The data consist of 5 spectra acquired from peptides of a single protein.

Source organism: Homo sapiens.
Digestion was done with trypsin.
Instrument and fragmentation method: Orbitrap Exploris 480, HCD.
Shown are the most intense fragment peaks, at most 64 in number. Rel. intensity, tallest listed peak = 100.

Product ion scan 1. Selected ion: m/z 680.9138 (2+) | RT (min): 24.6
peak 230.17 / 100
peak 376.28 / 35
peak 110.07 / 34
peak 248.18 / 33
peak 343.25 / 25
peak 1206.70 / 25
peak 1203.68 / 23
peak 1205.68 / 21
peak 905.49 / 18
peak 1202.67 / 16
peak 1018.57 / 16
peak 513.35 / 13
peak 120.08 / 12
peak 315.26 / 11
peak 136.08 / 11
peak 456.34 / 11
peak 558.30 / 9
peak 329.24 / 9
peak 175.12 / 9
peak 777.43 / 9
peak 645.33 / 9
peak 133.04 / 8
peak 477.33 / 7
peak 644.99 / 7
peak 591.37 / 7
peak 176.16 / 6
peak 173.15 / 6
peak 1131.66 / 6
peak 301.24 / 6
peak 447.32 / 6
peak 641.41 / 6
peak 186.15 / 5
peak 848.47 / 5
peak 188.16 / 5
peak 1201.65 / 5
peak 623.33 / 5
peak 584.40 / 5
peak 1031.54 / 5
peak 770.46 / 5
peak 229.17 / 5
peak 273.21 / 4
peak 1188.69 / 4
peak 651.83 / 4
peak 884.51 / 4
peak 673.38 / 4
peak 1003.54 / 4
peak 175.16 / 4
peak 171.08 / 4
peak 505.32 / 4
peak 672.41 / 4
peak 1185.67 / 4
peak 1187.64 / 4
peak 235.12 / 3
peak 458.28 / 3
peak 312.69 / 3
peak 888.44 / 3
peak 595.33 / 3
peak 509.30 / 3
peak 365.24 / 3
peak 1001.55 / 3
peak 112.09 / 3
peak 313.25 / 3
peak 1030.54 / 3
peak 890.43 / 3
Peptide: [TMT6plex]-LLGAGENTK[TMT6plex] - 99%
Fragment annotation: 230.17 tag ion; 315.26 a1; 343.25 b1; 376.28 y1; 456.34 b2; 477.33 y2; 584.40 b4; 591.37 y3; 641.41 b5; 672.41 p-17^2+; 770.46 b6; 777.43 y5; 848.47 y6; 884.51 b7; 905.49 y7; 1001.55 y8-17; 1018.57 y8

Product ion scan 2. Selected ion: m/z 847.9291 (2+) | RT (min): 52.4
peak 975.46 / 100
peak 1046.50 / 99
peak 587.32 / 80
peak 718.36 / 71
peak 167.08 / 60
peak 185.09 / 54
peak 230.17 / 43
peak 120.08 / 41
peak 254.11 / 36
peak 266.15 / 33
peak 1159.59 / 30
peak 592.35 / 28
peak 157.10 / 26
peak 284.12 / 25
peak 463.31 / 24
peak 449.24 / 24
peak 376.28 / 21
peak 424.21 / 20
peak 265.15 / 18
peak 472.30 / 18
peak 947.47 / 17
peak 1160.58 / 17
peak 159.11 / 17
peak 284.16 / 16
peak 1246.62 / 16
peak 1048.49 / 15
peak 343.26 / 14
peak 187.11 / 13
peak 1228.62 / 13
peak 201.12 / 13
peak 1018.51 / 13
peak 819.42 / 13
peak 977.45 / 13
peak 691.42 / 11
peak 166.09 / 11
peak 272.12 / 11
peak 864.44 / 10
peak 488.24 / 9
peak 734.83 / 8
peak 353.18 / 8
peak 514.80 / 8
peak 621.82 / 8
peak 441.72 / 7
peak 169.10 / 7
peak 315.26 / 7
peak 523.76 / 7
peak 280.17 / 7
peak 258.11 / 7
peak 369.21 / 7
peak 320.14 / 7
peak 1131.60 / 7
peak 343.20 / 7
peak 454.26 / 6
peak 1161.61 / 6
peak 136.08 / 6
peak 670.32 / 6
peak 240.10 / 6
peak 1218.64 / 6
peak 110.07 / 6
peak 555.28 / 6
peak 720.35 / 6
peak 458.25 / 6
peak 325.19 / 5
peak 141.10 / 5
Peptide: [TMT6plex]-LEDMEQALSPSVF - 99%
Fragment annotation: 120.08 immonium F; 157.10 int. SP-28; 159.11 int. SV-28; 166.09 y1; 167.08 int. SP-18; 169.10 int. SV-18; 185.09 int. SP; 187.11 int. SV; 201.12 int. LS; 230.17 tag ion; 240.10 int. EQ-18; 254.11 int. SPS-18; 258.11 int. EQ; 265.15 y2; 266.15 int. PSV-18; 272.12 int. SPS; 284.16 int. PSV; 315.26 a1; 343.26 b1; 369.21 int. ALSP; 449.24 y4; 472.30 b2; 587.32 b3; 718.36 b4; 947.47 a6; 975.46 b6; 1018.51 a7; 1046.50 b7; 1159.59 b8; 1228.62 b9-18; 1246.62 b9

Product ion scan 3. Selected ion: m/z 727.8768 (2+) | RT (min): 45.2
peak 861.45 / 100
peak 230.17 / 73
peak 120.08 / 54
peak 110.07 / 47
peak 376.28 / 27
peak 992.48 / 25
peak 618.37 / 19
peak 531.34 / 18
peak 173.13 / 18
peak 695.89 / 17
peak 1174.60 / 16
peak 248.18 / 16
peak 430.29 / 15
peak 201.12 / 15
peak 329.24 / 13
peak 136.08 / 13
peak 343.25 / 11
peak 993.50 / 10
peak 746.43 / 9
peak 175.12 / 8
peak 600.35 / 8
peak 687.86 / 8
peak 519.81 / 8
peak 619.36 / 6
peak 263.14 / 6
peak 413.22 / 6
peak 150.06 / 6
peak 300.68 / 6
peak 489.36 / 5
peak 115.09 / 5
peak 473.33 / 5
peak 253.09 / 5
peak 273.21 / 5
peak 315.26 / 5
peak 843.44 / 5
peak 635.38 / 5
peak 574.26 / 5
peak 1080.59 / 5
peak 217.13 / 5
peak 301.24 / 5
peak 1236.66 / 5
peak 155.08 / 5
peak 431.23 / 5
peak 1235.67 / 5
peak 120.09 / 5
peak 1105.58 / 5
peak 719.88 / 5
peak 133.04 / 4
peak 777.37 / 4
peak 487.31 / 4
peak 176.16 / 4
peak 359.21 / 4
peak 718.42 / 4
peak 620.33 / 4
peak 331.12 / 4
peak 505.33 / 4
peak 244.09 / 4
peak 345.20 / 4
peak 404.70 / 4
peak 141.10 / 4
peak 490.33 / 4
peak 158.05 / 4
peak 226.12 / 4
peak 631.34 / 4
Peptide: [TMT6plex]-VTTSQDMLSIM - 99%
Fragment annotation: 150.06 y1; 230.17 tag ion; 263.14 y2; 301.24 a1; 329.24 b1; 331.12 int. SQD; 430.29 b2; 531.34 b3; 600.35 b4-18; 618.37 b4; 746.43 b5; 843.44 b6-18; 861.45 b6; 992.48 b7; 1105.58 b8; 1174.60 b9-18

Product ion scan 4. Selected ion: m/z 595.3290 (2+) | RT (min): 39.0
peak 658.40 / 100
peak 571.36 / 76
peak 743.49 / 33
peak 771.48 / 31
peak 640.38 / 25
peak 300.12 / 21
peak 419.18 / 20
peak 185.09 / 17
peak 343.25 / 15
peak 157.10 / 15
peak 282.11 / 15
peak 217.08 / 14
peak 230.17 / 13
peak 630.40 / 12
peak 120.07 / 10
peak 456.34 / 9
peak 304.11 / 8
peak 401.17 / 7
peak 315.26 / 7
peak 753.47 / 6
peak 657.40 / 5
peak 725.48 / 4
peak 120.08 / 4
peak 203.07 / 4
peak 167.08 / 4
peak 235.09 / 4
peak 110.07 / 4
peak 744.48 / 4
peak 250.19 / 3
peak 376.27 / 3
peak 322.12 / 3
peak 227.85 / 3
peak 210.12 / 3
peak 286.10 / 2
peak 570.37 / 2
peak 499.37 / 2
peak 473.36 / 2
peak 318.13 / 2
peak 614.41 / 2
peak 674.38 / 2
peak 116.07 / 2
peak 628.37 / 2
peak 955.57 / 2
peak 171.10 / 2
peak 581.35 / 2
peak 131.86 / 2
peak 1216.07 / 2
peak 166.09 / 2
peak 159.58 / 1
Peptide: [TMT6plex]-LLDSLPSDT - 99%
Fragment annotation: 120.07 y1; 157.10 int. PS-28; 167.08 int. PS-18; 185.09 int. PS; 203.07 int. DS; 217.08 y2-18; 230.17 tag ion; 235.09 y2; 282.11 int. PSD-18; 300.12 int. PSD; 304.11 y3-18; 315.26 a1; 322.12 y3; 343.25 b1; 401.17 y4-18; 419.18 y4; 456.34 b2; 571.36 b3; 630.40 a4; 640.38 b4-18; 658.40 b4; 743.49 a5; 753.47 b5-18; 771.48 b5; 955.57 b7

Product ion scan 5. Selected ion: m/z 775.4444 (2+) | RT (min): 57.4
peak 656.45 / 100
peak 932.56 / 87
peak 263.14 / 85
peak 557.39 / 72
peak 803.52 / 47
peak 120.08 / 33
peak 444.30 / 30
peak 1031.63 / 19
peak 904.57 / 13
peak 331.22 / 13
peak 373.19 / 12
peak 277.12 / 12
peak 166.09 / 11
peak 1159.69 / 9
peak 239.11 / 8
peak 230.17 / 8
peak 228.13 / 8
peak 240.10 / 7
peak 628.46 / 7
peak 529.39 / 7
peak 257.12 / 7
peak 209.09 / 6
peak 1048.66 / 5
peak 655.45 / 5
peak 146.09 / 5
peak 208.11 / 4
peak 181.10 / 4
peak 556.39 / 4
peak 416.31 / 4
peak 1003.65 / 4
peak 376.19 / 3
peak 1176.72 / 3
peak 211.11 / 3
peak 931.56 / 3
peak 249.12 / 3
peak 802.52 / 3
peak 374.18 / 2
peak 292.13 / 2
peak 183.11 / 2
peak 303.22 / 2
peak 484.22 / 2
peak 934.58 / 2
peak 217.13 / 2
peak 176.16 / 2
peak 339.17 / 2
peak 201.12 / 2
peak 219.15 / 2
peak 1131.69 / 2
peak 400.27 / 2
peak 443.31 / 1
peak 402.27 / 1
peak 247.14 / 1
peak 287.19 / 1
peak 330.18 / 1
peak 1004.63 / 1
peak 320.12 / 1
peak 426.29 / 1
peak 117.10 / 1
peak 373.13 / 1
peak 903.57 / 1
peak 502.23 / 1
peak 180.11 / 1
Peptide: [TMT6plex]-TLLVFEVQQPF - 99%
Fragment annotation: 120.08 immonium F; 166.09 y1; 219.15 int. VF-28; 228.13 int. VQ; 230.17 tag ion; 247.14 int. VF; 249.12 int. FE-28; 257.12 int. QQ; 263.14 y2; 277.12 int. FE; 303.22 a1; 331.22 b1; 373.19 y3-18; 376.19 int. VFE; 416.31 a2; 426.29 b2-18; 444.30 b2; 502.23 y4-17; 529.39 a3; 557.39 b3; 628.46 a4; 656.45 b4; 803.52 b5; 904.57 a6; 932.56 b6; 1031.63 b7; 1159.69 b8

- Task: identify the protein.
  Plasma protease C1 inhibitor (SERPING1, P05155).

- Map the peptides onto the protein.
  LLGAGENTK (182-190), LLDSLPSDT (277-285), LEDMEQALSPSVF (367-379), VTTSQDMLSIM (403-413), TLLVFEVQQPF (467-477).

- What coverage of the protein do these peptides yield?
  Residues covered: 53; residues in the protein: 500; coverage: 11%.